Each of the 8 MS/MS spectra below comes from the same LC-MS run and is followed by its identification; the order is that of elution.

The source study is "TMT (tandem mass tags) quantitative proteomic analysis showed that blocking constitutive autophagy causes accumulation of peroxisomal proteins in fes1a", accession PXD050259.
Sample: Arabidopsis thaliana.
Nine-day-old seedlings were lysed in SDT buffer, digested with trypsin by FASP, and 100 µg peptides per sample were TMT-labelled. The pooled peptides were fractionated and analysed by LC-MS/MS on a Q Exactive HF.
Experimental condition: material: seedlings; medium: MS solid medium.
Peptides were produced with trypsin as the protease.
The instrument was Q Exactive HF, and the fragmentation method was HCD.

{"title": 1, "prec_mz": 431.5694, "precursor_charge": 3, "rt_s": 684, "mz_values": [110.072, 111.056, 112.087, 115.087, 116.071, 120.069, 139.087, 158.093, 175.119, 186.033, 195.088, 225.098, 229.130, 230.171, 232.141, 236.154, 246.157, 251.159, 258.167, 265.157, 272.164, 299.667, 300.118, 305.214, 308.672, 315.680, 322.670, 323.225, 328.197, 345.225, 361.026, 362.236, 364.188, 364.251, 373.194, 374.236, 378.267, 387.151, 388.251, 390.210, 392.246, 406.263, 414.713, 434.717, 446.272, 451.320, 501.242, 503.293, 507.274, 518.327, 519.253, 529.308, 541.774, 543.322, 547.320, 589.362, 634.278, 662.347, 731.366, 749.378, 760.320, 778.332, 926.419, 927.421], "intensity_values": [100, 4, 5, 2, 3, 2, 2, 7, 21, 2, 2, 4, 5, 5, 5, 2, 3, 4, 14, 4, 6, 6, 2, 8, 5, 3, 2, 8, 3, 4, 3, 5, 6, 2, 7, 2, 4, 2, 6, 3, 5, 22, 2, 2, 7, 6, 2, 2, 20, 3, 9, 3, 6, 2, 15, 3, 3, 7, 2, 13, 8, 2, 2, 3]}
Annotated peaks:
- 175.119: y(1) +R
- 246.157: y(2) +A
- 345.225: y(3) +V
- 446.272: y(4) +T
- 547.320: y(5) +T
- 662.347: y(6) +D
- 749.378: y(7) +S
- 406.263: b(1) +[+304.2071]-T
- 543.322: b(2) +H
- 272.164: b(2)^2+
- 315.680: b(3)^2+ +S
- 373.194: b(4)^2+ +D
- 158.093: y(1)-NH3
- 229.130: y(2)-NH3
- 328.197: y(3)-NH3
- 529.308: y(5)-H2O
- 265.157: y(5)-H2O^2+
- 322.670: y(6)-H2O^2+
- 731.366: y(7)-H2O
- 434.717: y(8)-H2O^2+
- 364.188: b(4)-H2O^2+
- 414.713: b(5)-H2O^2+
- 378.267: a(1)
- 225.098: int(HS)
- 110.072: H immonium
- 112.087: R-NH3 immonium
- 305.214: intact tag
Assignment: [+304.2071]-THSDTTVAR via the M+1 peak
Assignment confidence: very strong

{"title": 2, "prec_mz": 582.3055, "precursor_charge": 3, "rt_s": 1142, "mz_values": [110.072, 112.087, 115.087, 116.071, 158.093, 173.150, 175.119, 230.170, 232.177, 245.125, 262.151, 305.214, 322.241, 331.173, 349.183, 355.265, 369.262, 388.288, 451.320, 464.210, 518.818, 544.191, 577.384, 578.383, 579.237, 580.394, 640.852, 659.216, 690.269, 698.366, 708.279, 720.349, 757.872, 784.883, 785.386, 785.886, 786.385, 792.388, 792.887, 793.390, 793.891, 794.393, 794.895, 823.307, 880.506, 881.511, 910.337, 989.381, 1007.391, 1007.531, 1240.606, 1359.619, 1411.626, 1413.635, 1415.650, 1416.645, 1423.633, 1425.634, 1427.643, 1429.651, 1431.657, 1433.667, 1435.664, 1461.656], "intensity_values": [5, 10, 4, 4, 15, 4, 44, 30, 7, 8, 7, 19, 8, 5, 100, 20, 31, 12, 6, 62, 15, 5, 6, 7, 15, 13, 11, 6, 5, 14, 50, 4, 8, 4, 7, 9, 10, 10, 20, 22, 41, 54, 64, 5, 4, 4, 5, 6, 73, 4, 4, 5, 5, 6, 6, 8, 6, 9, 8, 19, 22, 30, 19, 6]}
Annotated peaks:
- 175.119: y(1) +R
- 262.151: y(2) +S
- 349.183: y(3) +S
- 464.210: y(4) +D
- 579.237: y(5) +D
- 708.279: y(6) +E
- 823.307: y(7) +D
- 910.337: y(8) +S
- 1007.391: y(9) +P
- 369.262: b(1)^2+ +[+304.2071]-K[+304.2071]
- 518.818: b(4)^2+ +PSD
- 640.852: b(6)^2+ +ED
- 698.366: b(7)^2+ +D
- 158.093: y(1)-NH3
- 245.125: y(2)-NH3
- 331.173: y(3)-H2O
- 690.269: y(6)-H2O
- 989.381: y(9)-H2O
- 544.191: int(PSDED)
- 659.216: int(PSDEDD)
- 112.087: R-NH3 immonium
- 305.214: intact tag
Assignment: [+304.2071]-K[+304.2071]PSDEDDSSR via the M+1 peak
Assignment confidence: very strong

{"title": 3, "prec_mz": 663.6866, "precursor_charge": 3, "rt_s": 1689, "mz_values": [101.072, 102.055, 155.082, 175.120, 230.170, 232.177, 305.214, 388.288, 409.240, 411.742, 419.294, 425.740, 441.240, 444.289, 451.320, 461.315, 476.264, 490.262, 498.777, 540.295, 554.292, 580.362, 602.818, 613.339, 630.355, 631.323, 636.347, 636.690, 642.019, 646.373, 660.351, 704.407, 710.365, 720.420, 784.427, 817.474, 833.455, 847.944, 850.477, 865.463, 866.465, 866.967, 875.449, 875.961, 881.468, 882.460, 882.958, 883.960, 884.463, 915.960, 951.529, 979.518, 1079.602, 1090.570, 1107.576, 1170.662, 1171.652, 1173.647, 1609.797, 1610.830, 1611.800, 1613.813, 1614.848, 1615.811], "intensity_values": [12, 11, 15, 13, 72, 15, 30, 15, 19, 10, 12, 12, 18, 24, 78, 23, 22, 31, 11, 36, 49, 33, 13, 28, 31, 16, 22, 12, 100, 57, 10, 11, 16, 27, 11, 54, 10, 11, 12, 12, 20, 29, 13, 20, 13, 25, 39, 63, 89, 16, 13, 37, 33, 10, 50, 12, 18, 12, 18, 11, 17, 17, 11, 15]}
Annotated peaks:
- 451.320: y(1) +K[+304.2071]
- 580.362: y(2) +E
- 784.427: y(4) +GM[+15.9949]
- 881.468: y(5) +P
- 441.240: y(5)^2+
- 461.315: b(1) +[+304.2071]-R
- 850.477: b(4) +PYE
- 425.740: b(4)^2+
- 979.518: b(5) +E
- 490.262: b(5)^2+
- 1107.576: b(6) +Q
- 554.292: b(6)^2+
- 602.818: b(7)^2+ +P
- 631.323: b(8)^2+ +G
- 710.365: y(3)-NH3
- 720.420: y(4)-CH4SO
- 817.474: y(5)-CH4SO
- 409.240: y(5)-CH4SO^2+
- 704.407: b(3)-NH3
- 833.455: b(4)-NH3
- 642.019: p-CH4SO^3+
- 101.072: Q immonium
- 102.055: E immonium
- 305.214: intact tag
Assignment: [+304.2071]-RPYEEQPGM[+15.9949]EK[+304.2071] via the M+1 peak
Assignment confidence: very strong

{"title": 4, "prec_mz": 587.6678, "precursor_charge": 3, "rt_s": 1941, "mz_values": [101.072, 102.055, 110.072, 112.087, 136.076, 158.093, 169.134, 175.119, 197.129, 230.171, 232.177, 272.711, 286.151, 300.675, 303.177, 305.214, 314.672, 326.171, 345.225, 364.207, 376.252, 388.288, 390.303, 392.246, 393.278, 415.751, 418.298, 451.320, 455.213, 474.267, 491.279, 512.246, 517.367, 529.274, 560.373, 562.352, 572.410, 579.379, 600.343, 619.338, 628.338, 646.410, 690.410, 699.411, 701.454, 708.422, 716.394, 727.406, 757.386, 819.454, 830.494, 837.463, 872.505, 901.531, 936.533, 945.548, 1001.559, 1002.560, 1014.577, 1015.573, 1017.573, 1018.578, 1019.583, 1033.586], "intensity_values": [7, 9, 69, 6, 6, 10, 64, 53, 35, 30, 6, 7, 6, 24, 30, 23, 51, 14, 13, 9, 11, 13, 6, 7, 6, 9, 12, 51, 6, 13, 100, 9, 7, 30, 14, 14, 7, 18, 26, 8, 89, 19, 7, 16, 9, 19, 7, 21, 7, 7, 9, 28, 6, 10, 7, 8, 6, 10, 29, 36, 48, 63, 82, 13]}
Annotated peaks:
- 451.320: y(1) +K[+304.2071]
- 579.379: y(2) +Q
- 708.422: y(3) +E
- 837.463: y(4) +E
- 936.533: y(5) +V
- 1033.586: y(6) +P
- 376.252: b(1) +[+304.2071]-A
- 491.279: b(2) +D
- 628.338: b(3) +H
- 314.672: b(3)^2+
- 727.406: b(4) +V
- 364.207: b(4)^2+
- 562.352: y(2)-NH3
- 690.410: y(3)-H2O
- 819.454: y(4)-H2O
- 1015.573: y(6)-H2O
- 600.343: a(3)
- 699.411: a(4)
- 169.134: int(VP-CO)
- 197.129: int(VP)
- 326.171: int(PVE)
- 455.213: int(PVEE)
- 101.072: Q immonium
- 102.055: E immonium
- 110.072: H immonium
- 305.214: intact tag
Assignment: [+304.2071]-ADHVPVEEQK[+304.2071] via the M+1 peak
Assignment confidence: very strong

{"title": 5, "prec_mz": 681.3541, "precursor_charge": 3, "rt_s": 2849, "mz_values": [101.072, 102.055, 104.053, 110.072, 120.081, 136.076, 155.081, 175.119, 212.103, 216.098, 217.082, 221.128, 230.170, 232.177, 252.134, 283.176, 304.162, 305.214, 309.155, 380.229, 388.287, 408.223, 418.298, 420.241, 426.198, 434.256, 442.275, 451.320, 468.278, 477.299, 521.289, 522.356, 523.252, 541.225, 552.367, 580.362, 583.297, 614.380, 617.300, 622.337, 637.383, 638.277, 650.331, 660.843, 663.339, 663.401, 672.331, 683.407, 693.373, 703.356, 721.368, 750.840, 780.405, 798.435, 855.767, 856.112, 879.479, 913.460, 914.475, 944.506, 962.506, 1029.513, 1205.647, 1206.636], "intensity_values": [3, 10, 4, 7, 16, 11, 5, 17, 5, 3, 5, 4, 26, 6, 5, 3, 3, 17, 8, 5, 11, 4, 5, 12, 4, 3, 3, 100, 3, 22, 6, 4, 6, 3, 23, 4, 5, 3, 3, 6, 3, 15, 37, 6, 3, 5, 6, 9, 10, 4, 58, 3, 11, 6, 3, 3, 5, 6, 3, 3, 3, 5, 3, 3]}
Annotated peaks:
- 451.320: y(1) +K[+304.2071]
- 552.367: y(2) +T
- 683.407: y(3) +M
- 798.435: y(4) +D
- 913.460: y(5) +D
- 660.843: y(10)^2+
- 420.241: b(1) +[+304.2071]-D
- 521.289: b(2) +T
- 650.331: b(3) +E
- 721.368: b(4) +A
- 1029.513: b(8)
- 703.356: b(4)-H2O
- 622.337: a(3)
- 693.373: a(4)
- 155.081: int(PG)
- 212.103: int(PGG)
- 252.134: int(PPG)
- 309.155: int(PPGG)
- 408.223: int(PPGGV)
- 426.198: int(PGGVD)
- 523.252: int(PPGGVD)
- 541.225: int(PGGVDD)
- 102.055: E immonium
- 104.053: M immonium
- 305.214: intact tag
Assignment: [+304.2071]-DTEAPPGGVDDMTK[+304.2071] via the M+1 peak
Assignment confidence: very strong

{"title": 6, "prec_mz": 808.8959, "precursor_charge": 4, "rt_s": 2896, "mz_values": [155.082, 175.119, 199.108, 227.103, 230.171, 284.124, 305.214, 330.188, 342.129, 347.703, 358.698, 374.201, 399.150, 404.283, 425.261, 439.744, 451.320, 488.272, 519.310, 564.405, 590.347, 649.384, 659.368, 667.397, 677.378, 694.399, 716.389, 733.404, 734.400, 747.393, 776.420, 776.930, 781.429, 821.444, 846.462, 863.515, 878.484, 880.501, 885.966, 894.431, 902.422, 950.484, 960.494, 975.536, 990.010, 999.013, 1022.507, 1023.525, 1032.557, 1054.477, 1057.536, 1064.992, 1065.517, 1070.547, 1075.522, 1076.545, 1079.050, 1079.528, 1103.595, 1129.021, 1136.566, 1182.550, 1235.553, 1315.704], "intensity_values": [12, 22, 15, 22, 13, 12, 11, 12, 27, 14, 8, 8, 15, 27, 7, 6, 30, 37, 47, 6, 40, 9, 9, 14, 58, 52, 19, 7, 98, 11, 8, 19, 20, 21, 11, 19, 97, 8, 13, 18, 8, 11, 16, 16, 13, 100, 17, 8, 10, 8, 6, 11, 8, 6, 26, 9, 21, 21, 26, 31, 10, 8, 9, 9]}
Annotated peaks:
- 175.119: y(1) +R
- 425.261: y(3) +HL
- 694.399: y(6) +PAT
- 347.703: y(6)^2+
- 781.429: y(7) +S
- 878.484: y(8) +P
- 439.744: y(8)^2+
- 975.536: y(9) +P
- 488.272: y(9)^2+
- 1032.557: y(10) +G
- 1103.595: y(11) +A
- 821.444: y(16)^2+
- 885.966: y(17)^2+ +E
- 950.484: y(18)^2+ +E
- 999.013: y(19)^2+ +P
- 404.283: b(1) +[+304.2071]-V
- 519.310: b(2) +D
- 590.347: b(3) +A
- 677.378: b(4) +S
- 734.400: b(5) +G
- 960.494: b(7) +PE
- 1075.522: b(8) +D
- 1235.553: b(9) +C[+57.0215]
- 1064.992: b(17)^2+
- 1129.021: b(19)^2+ +AG
- 990.010: y(19)-H2O^2+
- 659.368: b(4)-H2O
- 716.389: b(5)-H2O
- 649.384: a(4)
- 155.082: int(GP)
- 199.108: int(PE-CO)
- 227.103: int(PE)
- 284.124: int(GPE)
- 342.129: int(PED)
- 399.150: int(GPED)
- 305.214: intact tag
Assignment: [+304.2071]-VDASGPEDC[+57.0215]PEEGRLPDAGPPSPATHLR via the M+1 peak
Assignment confidence: very strong

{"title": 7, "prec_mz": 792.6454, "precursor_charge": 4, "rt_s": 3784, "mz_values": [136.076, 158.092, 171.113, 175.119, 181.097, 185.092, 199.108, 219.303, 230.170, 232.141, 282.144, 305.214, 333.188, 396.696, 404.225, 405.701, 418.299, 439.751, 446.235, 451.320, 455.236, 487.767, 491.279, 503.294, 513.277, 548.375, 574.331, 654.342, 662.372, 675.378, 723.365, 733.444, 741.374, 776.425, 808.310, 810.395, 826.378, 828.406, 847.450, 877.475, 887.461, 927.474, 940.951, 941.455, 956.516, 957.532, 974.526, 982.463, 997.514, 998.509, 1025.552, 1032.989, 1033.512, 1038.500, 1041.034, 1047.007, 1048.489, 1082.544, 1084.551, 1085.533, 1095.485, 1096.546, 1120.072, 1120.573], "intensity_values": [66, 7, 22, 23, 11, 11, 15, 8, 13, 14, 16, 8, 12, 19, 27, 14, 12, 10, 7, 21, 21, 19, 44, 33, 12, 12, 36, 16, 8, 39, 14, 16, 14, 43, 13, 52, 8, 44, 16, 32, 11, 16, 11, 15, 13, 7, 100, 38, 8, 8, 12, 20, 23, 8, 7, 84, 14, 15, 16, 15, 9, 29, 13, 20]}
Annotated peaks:
- 175.119: y(1) +R
- 333.188: y(3) +AS
- 404.225: y(4) +A
- 503.294: y(5) +V
- 574.331: y(6) +A
- 675.378: y(7) +T
- 776.425: y(8) +T
- 877.475: y(9) +T
- 974.526: y(10) +P
- 487.767: y(10)^2+
- 940.951: y(17)^2+
- 491.279: b(2) +[+304.2071]-GE
- 654.342: b(3) +Y
- 741.374: b(4) +S
- 828.406: b(5) +S
- 927.474: b(6) +V
- 998.509: b(7) +A
- 1085.533: b(8) +S
- 982.463: b(15)^2+
- 158.092: y(1)-NH3
- 956.516: y(10)-H2O
- 810.395: b(5)-H2O
- 171.113: int(VA)
- 181.097: int(PT-H2O)
- 199.108: int(PT)
- 136.076: Y immonium
- 305.214: intact tag
- 941.455: y(17)^2+ 13C
Assignment: [+304.2071]-GEYSSVASSIYERDDEVPTTTAVAASR via the M+2 peak
Assignment confidence: very strong

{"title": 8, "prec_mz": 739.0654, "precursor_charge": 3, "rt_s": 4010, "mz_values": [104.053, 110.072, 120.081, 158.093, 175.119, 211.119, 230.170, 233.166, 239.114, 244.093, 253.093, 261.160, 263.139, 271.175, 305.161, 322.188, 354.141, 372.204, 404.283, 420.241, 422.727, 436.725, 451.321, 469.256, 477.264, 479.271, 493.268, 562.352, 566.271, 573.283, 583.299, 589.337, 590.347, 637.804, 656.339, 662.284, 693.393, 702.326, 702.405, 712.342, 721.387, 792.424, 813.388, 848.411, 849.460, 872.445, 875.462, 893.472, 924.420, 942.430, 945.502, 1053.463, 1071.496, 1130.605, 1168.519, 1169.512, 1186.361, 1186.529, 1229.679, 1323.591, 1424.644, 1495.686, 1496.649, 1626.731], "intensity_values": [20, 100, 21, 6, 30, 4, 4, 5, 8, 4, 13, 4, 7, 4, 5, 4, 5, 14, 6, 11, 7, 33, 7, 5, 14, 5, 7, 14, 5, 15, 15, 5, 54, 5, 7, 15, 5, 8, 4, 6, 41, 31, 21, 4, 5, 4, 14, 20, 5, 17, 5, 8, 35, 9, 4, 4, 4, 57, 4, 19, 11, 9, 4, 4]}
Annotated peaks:
- 175.119: y(1) +R
- 945.502: y(8)
- 404.283: b(1) +[+304.2071]-V
- 271.175: b(2)^2+ +H
- 372.204: b(4)^2+ +SD
- 872.445: b(5) +E
- 436.725: b(5)^2+
- 493.268: b(6)^2+ +I
- 158.093: y(1)-NH3
- 110.072: H immonium
Assignment: [+304.2071]-VHSDEIVNANEIETAIR via the M+1 peak
Assignment confidence: very strong